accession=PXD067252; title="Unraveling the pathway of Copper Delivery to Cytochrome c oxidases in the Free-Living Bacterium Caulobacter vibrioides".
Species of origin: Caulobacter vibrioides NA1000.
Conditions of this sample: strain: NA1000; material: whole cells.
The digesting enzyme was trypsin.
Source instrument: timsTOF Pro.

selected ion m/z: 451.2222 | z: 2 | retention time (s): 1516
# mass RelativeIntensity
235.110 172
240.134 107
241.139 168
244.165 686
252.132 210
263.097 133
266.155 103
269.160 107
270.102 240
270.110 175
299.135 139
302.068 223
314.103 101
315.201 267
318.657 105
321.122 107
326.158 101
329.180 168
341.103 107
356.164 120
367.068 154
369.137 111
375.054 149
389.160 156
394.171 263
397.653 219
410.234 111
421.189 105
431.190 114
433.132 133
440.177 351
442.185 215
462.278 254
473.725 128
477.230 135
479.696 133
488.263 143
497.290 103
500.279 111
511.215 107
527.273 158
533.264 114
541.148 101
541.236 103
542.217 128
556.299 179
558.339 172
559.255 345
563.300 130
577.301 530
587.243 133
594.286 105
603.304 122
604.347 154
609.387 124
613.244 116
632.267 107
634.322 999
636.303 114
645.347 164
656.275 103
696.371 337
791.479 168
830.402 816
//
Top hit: AD[Dehydrated]VGDFAPK, probability 85%
Modifications: dehydration on D2
Chemical formula: C41H60N10O13
Precursor error: -4.7 ppm
Matched intensity: 36%
Bond coverage: 6 of 8
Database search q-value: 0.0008
Protein match: Polyribonucleotide nucleotidyltransferase (pnp, B8GWZ0)
Order taken from the database: D2-V3, P8-K9
Explained peaks:
- a3, 240.13
- y2, 244.17
- y3, 315.20
- internal D[Dehydrated]VGD, 369.14
- internal DFAP, 431.19
- b5, 440.18
- y4, 462.28
- y5, 577.30
- b6, 587.24
- y6, 634.32
- y8, 830.40